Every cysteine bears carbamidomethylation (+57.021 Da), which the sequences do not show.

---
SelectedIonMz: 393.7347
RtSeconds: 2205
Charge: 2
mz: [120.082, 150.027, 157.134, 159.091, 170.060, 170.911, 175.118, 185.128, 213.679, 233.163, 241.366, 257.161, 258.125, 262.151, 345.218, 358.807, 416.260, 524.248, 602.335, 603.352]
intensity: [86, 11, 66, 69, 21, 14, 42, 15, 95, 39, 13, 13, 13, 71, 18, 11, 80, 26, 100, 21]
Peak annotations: 175.118 y1 +R | 345.218 y3 +AV | 416.260 y4 +A | 602.335 y5 +W | 185.128 b2 +AL | 257.161 y2-NH3 | 157.134 a2 | 258.125 WA internal | 159.091 imm(W)
What it could be:
1. ALWAAVR (near certain, 98%)
Modifications: none
Formula: C37H59N11O8
Monoisotopic mass: 785.4548 Da
Share of listed intensity explained: 50%
Bonds covered: 4 of 6

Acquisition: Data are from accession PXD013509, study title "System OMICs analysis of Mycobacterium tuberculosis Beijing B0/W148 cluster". Species sampled: Mycobacterium tuberculosis. Sample details: material: cells; medium: Middlebrook 7H9 with OADC; extract: whole-cell lysate, in-gel trypsin digest. Digestion was done with trypsin. Acquisition instrument: Q Exactive.